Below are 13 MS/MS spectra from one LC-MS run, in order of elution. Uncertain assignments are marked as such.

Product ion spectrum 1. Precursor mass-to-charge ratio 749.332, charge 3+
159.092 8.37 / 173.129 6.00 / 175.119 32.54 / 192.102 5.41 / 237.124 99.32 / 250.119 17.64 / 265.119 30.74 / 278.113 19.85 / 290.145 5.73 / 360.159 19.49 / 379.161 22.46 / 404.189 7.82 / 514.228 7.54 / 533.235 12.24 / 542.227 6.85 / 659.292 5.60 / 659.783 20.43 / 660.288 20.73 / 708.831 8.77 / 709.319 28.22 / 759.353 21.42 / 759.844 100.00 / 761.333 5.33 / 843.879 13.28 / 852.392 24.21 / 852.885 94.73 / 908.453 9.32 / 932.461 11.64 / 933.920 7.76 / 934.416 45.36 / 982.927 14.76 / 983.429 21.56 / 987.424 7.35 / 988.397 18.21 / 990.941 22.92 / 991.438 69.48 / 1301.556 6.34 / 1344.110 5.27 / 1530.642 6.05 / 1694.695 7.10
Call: TYNYWTVSSRPENN[Deamidated]ENDR
Match confidence: moderate
Competing matches: TYNYWTVSSRPEN[Deamidated]NENDR (very low)
Neutral mass: 2244.974 Da
Peak identities (top candidate): [(159.092, "imm(W)"), (175.119, "y1"), (237.124, "a2"), (250.119, "int(YN-CO)"), (265.119, "b2"), (278.113, "int(YN)"), (290.145, "y2"), (379.161, "b3"), (404.189, "y3"), (514.228, "a4"), (533.235, "y4"), (542.227, "b4"), (659.783, "y11++"), (660.288, "y11++ isotope"), (709.319, "y12++"), (759.844, "y13++"), (843.879, "y14-H2O++"), (852.885, "y14++"), (934.416, "y15++"), (982.927, "y16-NH3++"), (983.429, "y16-NH3++ isotope"), (988.397, "y8"), (991.438, "y16++")]

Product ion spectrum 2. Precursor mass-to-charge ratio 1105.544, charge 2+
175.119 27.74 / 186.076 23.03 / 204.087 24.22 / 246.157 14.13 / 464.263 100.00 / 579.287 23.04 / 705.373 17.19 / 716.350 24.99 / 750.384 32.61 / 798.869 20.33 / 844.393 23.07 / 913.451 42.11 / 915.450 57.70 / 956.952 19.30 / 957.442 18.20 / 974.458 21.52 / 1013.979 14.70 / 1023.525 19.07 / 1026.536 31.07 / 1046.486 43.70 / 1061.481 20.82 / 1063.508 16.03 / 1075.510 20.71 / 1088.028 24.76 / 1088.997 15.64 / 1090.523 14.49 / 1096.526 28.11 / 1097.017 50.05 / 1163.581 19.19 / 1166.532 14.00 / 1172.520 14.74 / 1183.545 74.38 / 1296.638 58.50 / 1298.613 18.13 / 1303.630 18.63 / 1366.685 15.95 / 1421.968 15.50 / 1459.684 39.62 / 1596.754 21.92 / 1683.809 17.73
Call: ALLNNSHYLHMAQHDFAAR with an M+1 precursor
Match confidence: very high
Competing matches: none
Formula: C97H145N31O27S
Calculated monoisotopic mass: 2208.0647 Da
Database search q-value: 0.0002
Neutral mass: 2209.073 Da (M+1 peak)
Peak identities: [(175.119, "y1"), (246.157, "y2"), (464.263, "y4"), (579.287, "y5"), (716.350, "y6"), (750.384, "b7"), (798.869, "y13++"), (844.393, "y7"), (913.451, "b8"), (915.450, "y8"), (1026.536, "b9"), (1046.486, "y9"), (1096.526, "parent-NH3++"), (1163.581, "b10"), (1166.532, "y10-NH3"), (1183.545, "y10"), (1296.638, "y11"), (1459.684, "y12"), (1596.754, "y13"), (1683.809, "y14")]

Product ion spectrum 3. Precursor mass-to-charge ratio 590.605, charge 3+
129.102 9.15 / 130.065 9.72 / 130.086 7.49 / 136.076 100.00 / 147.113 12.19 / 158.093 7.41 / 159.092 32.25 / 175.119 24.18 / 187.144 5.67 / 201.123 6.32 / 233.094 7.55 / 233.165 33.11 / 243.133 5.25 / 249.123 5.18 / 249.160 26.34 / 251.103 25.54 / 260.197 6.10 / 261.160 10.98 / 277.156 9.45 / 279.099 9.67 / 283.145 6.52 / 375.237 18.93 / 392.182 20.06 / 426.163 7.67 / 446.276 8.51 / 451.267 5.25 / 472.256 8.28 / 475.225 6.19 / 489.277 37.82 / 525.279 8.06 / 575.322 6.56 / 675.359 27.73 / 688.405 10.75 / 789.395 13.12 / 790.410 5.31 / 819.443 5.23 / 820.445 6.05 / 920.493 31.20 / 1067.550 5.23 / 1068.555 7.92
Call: YLDYFDYNWNSLR with an M+1 precursor
Match confidence: very high
Competing matches: none
Formula: C84H109N19O24
Calculated monoisotopic mass: 1767.7893 Da
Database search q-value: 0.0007
Neutral mass: 1768.793 Da (M+1 peak)
Peak identities: [(136.076, "imm(Y)"), (158.093, "y1-NH3"), (159.092, "imm(W)"), (175.119, "y1"), (201.123, "int(SL)"), (249.160, "a2"), (251.103, "int(DY-CO)"), (277.156, "b2"), (279.099, "int(DY)"), (375.237, "y3"), (392.182, "b3"), (472.256, "y4-NH3"), (489.277, "y4"), (675.359, "y5"), (789.395, "y6")]

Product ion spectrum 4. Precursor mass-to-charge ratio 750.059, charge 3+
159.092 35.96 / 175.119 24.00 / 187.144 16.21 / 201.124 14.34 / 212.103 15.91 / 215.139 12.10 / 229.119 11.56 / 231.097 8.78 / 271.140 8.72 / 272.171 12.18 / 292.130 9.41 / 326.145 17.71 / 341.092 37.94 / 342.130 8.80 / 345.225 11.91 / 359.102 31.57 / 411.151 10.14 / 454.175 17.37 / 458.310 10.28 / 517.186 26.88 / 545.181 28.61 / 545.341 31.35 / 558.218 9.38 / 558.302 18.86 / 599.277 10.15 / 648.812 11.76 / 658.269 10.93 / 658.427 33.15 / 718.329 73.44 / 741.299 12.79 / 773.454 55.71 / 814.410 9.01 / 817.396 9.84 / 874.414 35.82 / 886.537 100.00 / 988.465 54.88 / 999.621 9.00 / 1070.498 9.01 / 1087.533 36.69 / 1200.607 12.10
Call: EETSFVETPNNILDLSIAVR with an M+1 precursor
Match confidence: high
Competing matches: none
Formula: C98H159N25O35
Calculated monoisotopic mass: 2246.1430 Da
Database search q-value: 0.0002
Neutral mass: 2247.155 Da (M+1 peak)
Peak identities: [(175.119, "y1"), (231.097, "a2"), (326.145, "int(PNN)"), (342.130, "b3-H2O"), (345.225, "y3"), (458.310, "y4"), (545.341, "y5"), (658.427, "y6"), (773.454, "y7"), (886.537, "y8"), (999.621, "y9")]

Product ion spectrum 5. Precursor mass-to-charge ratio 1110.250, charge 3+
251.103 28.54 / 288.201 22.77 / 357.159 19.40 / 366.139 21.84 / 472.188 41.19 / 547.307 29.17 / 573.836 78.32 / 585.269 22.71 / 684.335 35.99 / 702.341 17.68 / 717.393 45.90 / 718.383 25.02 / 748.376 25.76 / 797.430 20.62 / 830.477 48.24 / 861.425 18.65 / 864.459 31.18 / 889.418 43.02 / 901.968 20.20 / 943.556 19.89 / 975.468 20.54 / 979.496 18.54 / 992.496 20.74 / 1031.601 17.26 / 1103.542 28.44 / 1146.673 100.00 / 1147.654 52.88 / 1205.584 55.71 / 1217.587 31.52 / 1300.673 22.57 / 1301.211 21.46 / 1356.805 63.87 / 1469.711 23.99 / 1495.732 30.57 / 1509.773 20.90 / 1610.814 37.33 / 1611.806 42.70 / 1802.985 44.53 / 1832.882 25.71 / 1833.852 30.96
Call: SYTSSTTPMQDLVLPDSFPLPPLQVHLSQK with an M+2 precursor
Match confidence: low
Competing matches: none
Neutral mass: 3327.728 Da (M+2 peak)
Peak identities: [(251.103, "b2"), (357.159, "int(PMQ)"), (472.188, "int(PMQD)"), (573.836, "y10++"), (585.269, "int(PMQDL)"), (1031.601, "y9-H2O"), (1146.673, "y10"), (1356.805, "y12"), (1802.985, "y16")]

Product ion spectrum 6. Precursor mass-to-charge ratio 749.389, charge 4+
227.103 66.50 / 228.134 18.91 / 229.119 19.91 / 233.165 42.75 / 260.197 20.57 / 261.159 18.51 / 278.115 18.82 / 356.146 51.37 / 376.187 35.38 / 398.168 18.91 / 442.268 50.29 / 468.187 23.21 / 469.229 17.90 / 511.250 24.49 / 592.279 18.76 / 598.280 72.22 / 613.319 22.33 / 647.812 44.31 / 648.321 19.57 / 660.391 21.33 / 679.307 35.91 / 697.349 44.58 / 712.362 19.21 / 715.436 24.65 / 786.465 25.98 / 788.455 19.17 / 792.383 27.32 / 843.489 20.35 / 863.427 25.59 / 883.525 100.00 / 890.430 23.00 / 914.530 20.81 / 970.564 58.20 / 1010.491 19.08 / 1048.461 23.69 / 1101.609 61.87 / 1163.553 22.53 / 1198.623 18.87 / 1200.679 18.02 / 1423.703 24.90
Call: IFDIC[Carbamidomethyl]LQGHLPEPEELMSPADNILLK with an M+2 precursor
Match confidence: high
Competing matches: none
Formula: C134H214N32O41S2
Calculated monoisotopic mass: 2991.5086 Da
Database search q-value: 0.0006
Neutral mass: 2993.527 Da (M+2 peak)
Peak identities: [(227.103, "int(PE)"), (228.134, "int(NI)"), (229.119, "int(DI)"), (233.165, "a2"), (260.197, "y2"), (261.159, "b2"), (356.146, "int(EPE)"), (376.187, "b3"), (398.168, "int(PADN)"), (442.268, "y8++"), (469.229, "int(PEEL)"), (511.250, "int(PADNI)"), (712.362, "b12++"), (715.436, "y6"), (786.465, "y7"), (883.525, "y8"), (890.430, "b7"), (970.564, "y9"), (1101.609, "y10"), (1423.703, "b12")]

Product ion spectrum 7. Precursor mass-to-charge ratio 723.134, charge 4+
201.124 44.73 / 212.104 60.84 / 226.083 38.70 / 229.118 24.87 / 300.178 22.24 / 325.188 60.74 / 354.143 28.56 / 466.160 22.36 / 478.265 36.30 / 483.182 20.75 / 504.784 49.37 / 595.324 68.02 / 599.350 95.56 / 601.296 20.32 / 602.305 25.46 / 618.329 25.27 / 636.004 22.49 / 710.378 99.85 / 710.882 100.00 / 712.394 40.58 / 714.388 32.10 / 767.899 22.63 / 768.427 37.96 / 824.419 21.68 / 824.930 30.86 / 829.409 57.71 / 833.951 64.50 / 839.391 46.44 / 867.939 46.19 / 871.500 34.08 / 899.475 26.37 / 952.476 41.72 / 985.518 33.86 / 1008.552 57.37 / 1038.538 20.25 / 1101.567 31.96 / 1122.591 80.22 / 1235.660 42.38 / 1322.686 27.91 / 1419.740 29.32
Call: VLPNLFELDLSNNPSLGLLEDYREK with an M+1 precursor
Match confidence: high
Competing matches: none
Formula: C130H206N32O42
Calculated monoisotopic mass: 2887.4967 Da
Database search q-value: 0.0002
Neutral mass: 2888.507 Da (M+1 peak)
Peak identities: [(325.188, "int(LPN)"), (595.324, "y4"), (601.296, "int(PNLFE)"), (602.305, "int(PNLFE) isotope"), (618.329, "y10++"), (710.378, "y12++"), (710.882, "y12++ isotope"), (714.388, "int(PNLFEL)"), (824.419, "y14++"), (839.391, "y6"), (867.939, "y15++"), (952.476, "y7"), (1038.538, "y18++"), (1122.591, "y9"), (1235.660, "y10"), (1322.686, "y11"), (1419.740, "y12")]

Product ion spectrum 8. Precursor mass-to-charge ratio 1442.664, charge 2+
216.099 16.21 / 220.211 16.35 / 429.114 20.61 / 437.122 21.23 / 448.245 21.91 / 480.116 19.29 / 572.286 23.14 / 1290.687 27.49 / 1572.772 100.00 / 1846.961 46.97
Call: TNTFSSSADEDGVPNEVADYLVYFSR with an M+1 precursor
Match confidence: low
Competing matches: none
Neutral mass: 2883.313 Da (M+1 peak)
Peak identities: [(216.099, "b2"), (572.286, "y4"), (1572.772, "y13")]

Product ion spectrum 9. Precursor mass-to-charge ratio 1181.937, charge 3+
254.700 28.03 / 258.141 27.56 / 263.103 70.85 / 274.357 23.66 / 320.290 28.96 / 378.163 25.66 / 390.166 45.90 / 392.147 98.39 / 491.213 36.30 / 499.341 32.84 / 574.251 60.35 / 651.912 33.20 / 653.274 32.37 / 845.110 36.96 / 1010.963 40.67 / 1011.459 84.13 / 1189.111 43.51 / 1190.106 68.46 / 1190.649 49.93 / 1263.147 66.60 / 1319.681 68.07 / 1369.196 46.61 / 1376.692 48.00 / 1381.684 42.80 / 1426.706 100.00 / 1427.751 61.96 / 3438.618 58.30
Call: FDEVTVVDIFNSNDSENLSLIGRPDLGVTFTK with an M+2 precursor
Match confidence: low
Competing matches: none
Neutral mass: 3542.789 Da (M+2 peak)
Peak identities: [(263.103, "b2"), (392.147, "b3"), (491.213, "b4"), (574.251, "b5-H2O"), (1189.111, "y22++"), (1190.649, "y11"), (1376.692, "y25++")]

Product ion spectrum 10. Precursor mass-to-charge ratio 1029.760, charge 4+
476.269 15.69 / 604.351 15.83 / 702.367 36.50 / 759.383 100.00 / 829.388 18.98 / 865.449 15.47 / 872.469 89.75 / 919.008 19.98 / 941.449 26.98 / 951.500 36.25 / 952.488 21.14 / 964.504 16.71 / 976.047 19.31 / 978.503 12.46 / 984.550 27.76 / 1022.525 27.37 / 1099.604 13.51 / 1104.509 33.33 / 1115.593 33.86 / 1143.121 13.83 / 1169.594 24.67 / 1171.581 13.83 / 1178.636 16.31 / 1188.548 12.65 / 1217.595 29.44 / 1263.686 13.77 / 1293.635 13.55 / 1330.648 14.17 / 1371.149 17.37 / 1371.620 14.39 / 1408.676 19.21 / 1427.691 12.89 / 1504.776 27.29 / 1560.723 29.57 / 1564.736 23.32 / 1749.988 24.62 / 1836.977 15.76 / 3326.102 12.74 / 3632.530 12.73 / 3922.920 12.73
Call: AVYQNHDIYLLDDPMSAVDAHVGSQLFGSVIGPEGMLR with an M+1 precursor
Match confidence: moderate
Competing matches: AVYQNHDIYLLDDPMSAVDAHVGSQ[Deamidated]LFGSVIGPEGMLR (very low)
Neutral mass: 4115.011 Da (M+1 peak)
Peak identities (top candidate): [(476.269, "y4"), (702.367, "y6"), (759.383, "y7"), (829.388, "b14++"), (865.449, "y17-NH3++"), (872.469, "y8"), (941.449, "b8"), (1104.509, "b9"), (1115.593, "y11"), (1217.595, "b10"), (1427.691, "b12-H2O"), (1560.723, "b13"), (3922.920, "b37-H2O")]

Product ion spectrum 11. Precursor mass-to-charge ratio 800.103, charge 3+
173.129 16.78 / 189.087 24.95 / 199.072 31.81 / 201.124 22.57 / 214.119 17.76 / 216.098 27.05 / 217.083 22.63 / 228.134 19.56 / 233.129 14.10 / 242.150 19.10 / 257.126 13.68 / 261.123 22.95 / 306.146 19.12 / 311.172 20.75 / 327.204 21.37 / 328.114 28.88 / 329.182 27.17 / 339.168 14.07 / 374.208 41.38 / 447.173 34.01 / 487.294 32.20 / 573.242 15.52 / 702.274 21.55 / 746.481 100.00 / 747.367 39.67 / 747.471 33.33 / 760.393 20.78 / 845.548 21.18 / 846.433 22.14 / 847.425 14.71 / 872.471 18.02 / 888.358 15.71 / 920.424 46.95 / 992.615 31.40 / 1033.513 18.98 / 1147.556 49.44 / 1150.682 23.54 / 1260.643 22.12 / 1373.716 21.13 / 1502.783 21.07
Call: LSQINVLQQ[Deamidated]LINIC[Carbamidomethyl]SHEFLK
Match confidence: very low
Competing matches: LSQIN[Deamidated]VLQQLINIC[Carbamidomethyl]SHEFLK (very low); LSQINVLQ[Deamidated]QLINIC[Carbamidomethyl]SHEFLK (very low); LSQINVLQQLINIC[Carbamidomethyl]SHEFLK with an M+1 precursor (very low)
Neutral mass: 2397.287 Da
Peak identities (top candidate): [(173.129, "a2"), (201.124, "b2"), (311.172, "b3-H2O"), (327.204, "int(INV)"), (329.182, "b3"), (760.393, "y6"), (872.471, "y14++"), (920.424, "y7"), (1033.513, "y8"), (1147.556, "y9"), (1260.643, "y10"), (1373.716, "y11"), (1502.783, "y12")]

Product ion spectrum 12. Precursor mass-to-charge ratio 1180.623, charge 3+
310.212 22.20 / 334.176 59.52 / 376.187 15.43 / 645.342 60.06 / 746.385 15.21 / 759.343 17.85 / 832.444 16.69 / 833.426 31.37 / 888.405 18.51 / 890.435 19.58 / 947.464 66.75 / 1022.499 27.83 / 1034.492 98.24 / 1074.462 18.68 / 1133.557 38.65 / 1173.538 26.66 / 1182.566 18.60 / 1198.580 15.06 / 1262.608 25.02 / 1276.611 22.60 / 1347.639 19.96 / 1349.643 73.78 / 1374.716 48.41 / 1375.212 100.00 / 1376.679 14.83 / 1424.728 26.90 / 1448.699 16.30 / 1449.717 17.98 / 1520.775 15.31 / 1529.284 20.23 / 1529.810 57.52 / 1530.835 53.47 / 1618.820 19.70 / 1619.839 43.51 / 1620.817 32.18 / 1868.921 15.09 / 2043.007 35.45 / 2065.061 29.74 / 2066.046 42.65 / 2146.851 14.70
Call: AVYFPIVPSSIGEIPVHISAIASQGGDAVEMNLR with an M+2 precursor
Match confidence: high
Competing matches: none
Formula: C159H253N41O48S
Calculated monoisotopic mass: 3536.8337 Da
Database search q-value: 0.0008
Neutral mass: 3538.847 Da (M+2 peak)
Peak identities: [(310.212, "int(PIV)"), (334.176, "b3"), (832.444, "y7"), (947.464, "y8"), (1276.611, "y12"), (1347.639, "y13"), (1374.716, "y27++"), (1375.212, "y27++ isotope"), (1520.775, "y30-NH3++"), (1529.284, "y30++"), (1868.921, "y18"), (2065.061, "y20")]

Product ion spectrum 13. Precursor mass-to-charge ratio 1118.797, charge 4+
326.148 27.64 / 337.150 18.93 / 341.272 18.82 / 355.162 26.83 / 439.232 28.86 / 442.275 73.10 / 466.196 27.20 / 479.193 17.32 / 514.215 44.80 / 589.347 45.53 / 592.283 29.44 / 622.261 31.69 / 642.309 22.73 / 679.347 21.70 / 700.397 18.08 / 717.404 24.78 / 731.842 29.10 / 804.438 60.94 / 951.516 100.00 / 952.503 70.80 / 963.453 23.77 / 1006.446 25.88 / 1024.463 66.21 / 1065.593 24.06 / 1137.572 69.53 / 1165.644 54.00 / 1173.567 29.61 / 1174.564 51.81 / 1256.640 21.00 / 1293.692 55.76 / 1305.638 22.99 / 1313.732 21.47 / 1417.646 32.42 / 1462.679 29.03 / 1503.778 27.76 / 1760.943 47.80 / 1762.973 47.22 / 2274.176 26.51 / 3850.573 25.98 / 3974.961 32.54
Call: EPQETDGPGLPNNILFC[Carbamidomethyl]SNIPEGTEPEQIQTIFSQFPGLR with an M+2 precursor
Match confidence: moderate
Competing matches: EPQETDGPGLPNNILFC[Carbamidomethyl]SN[Deamidated]IPEGTEPEQIQTIFSQFPGLR with an M+1 precursor (very low)
Neutral mass: 4471.159 Da (M+2 peak)
Peak identities (top candidate): [(326.148, "int(PNN)"), (337.150, "b3-H2O"), (355.162, "b3"), (439.232, "int(LPNN)"), (442.275, "y4"), (466.196, "b4-H2O"), (514.215, "int(PEGTE)"), (589.347, "y5"), (717.404, "y6"), (804.438, "y7"), (951.516, "y8"), (1006.446, "b10-H2O"), (1024.463, "b10"), (1137.572, "y20++"), (1165.644, "y10"), (1293.692, "y11"), (1462.679, "b14"), (1760.943, "y15"), (2274.176, "y20")]

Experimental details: The digestion used trypsin. Precursors were fragmented using HCD.